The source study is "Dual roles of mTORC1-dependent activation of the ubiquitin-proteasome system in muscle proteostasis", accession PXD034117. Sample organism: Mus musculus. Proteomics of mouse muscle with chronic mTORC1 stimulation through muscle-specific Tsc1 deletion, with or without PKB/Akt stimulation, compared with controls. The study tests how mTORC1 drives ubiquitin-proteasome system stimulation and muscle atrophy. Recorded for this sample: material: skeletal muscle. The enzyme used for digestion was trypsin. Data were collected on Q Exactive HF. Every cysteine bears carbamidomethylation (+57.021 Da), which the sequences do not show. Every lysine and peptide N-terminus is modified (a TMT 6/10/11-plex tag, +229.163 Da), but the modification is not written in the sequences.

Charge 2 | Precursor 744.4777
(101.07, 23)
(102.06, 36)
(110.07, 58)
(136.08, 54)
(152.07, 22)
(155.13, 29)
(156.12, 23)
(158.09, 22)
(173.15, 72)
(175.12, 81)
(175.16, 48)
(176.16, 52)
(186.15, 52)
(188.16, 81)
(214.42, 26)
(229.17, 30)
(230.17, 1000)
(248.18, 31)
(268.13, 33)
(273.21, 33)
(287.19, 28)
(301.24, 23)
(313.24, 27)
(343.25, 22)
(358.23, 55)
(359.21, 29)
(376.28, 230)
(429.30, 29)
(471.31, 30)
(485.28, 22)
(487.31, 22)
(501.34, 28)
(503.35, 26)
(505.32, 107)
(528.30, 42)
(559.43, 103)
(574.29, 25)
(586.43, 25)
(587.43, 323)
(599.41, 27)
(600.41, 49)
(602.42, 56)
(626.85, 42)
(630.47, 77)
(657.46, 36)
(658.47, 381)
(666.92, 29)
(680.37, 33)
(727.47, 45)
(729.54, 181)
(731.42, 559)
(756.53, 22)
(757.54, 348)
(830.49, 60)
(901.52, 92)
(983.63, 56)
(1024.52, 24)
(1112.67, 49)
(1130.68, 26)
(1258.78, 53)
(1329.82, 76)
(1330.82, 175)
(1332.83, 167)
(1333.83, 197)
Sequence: KAVPEEK - confident, 98%
Modifications: only the fixed ones; Error: +5.4 ppm; Intensity explained: 62%; Protein: Titin (Ttn, A2ASS6); Position in protein: 10690-10696; Protein's organism: Mus musculus; Neutral mass: 1486.941 Da; Order not fixed by the main ion series: P4-E5
Identified fragments:
(101.07, 23) = ?
(102.06, 36) = Imm-E
(110.07, 58) = ?
(136.08, 54) = ?
(152.07, 22) = ?
(155.13, 29) = ?
(156.12, 23) = ?
(158.09, 22) = ?
(173.15, 72) = ?
(175.12, 81) = ?
(175.16, 48) = ?
(176.16, 52) = ?
(186.15, 52) = ?
(188.16, 81) = ?
(214.42, 26) = ?
(229.17, 30) = ?
(230.17, 1000) = cleaved tag
(248.18, 31) = ?
(268.13, 33) = ?
(273.21, 33) = ?
(287.19, 28) = ?
(301.24, 23) = ?
(313.24, 27) = ?
(343.25, 22) = ?
(358.23, 55) = ?
(359.21, 29) = ?
(376.28, 230) = y1
(429.30, 29) = ?
(471.31, 30) = ?
(485.28, 22) = ?
(487.31, 22) = y2-H2O
(501.34, 28) = ?
(503.35, 26) = ?
(505.32, 107) = y2
(528.30, 42) = ?
(559.43, 103) = a1
(574.29, 25) = ?
(586.43, 25) = ?
(587.43, 323) = b1
(599.41, 27) = ?
(600.41, 49) = ?
(602.42, 56) = ?
(626.85, 42) = ?
(630.47, 77) = a2
(657.46, 36) = ?
(658.47, 381) = b2
(666.92, 29) = ?
(680.37, 33) = ?
(727.47, 45) = ?
(729.54, 181) = a3
(731.42, 559) = y4
(756.53, 22) = ?
(757.54, 348) = b3
(830.49, 60) = y5
(901.52, 92) = y6
(983.63, 56) = b5
(1024.52, 24) = ?
(1112.67, 49) = b6
(1130.68, 26) = ?
(1258.78, 53) = ?
(1329.82, 76) = ?
(1330.82, 175) = ?
(1332.83, 167) = ?
(1333.83, 197) = ?